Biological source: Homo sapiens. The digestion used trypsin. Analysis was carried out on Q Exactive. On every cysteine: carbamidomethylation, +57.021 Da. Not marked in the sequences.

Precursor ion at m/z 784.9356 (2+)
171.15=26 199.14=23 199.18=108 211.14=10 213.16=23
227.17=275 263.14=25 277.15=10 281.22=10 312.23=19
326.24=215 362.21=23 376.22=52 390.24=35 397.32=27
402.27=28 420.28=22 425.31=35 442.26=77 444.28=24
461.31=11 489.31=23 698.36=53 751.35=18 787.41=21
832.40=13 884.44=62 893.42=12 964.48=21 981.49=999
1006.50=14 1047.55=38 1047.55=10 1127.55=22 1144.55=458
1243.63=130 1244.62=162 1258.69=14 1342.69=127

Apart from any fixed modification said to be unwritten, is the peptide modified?
No, none to report.

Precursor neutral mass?
First m/z − 1.00728, then × 2: 1567.857 Da.

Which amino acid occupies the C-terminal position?
That is phenylalanine (F).

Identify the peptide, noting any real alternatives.
LLVVYPWTQRFF
P(correct): 99%

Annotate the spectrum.
698.36 y5, 884.44 y6, 981.49 y7, 1144.55 y8, 1243.63 y9, 1342.69 y10, 227.17 b2, 326.24 b3, 425.31 b4, 199.18 a2, 397.32 a4, 171.15 internal-VV-CO, 199.14 internal-VV, 213.16 internal-LV, 263.14 internal-VY, 312.23 internal-LVV, 362.21 internal-VVY, 1244.62 y9 isotope

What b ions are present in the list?
b2, b3 and b4.

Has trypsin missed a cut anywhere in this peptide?
The number of missed sites is 1: after R10.

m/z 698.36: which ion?
m/z 698.36 represents y5, namely the last 5 residues (TQRFF), charge 1+.